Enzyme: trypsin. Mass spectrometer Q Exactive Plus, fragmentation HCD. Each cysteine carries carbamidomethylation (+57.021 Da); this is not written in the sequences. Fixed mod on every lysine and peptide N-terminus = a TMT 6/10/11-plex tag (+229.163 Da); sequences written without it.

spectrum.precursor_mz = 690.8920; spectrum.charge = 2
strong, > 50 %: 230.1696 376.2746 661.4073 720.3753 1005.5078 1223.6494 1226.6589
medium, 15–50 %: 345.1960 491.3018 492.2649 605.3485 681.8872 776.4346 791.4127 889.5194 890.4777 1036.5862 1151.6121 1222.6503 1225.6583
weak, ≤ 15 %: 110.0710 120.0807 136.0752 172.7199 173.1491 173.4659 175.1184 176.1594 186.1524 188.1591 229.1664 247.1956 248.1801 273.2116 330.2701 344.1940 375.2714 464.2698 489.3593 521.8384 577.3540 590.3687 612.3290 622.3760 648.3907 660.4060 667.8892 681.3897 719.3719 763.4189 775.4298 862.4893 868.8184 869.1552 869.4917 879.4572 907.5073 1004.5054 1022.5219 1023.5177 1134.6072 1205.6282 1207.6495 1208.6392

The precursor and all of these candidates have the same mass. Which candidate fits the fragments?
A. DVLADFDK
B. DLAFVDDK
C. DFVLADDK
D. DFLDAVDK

Answer: D

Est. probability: 0.99
Peak labels: y(1) = 376.2746, y(2) = 491.3018, y(3) = 590.3687, y(4) = 661.4073, y(5) = 776.4346, y(6) = 889.5194, y(7) = 1036.5862, b(1) = 345.1960, b(2) = 492.2649, b(3) = 605.3485, b(4) = 720.3753, b(5) = 791.4127, b(6) = 890.4777, b(7) = 1005.5078, a(2) = 464.2698, a(3) = 577.3540, a(5) = 763.4189, a(6) = 862.4893, parent-H2O++ = 681.8872, imm. F = 120.0807, intact tag = 230.1696